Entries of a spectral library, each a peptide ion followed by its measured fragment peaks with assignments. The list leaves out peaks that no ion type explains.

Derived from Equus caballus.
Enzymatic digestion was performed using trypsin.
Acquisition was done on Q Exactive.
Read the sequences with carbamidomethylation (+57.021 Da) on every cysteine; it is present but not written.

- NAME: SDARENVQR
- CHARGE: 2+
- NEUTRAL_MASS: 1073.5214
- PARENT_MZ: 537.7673
M/Z|int|Annotation
673.287|9.1|b6
645.329|14.3|y5
516.286|9.3|y4
471.230|10.5|int AREN
436.737|100.0|y7²⁺
203.065|12.7|b2
175.118|48.3|y1
158.092|9.0|y1-NH3
112.087|12.0|imm R-NH3
101.071|14.6|imm Q
Match confidence: 0.99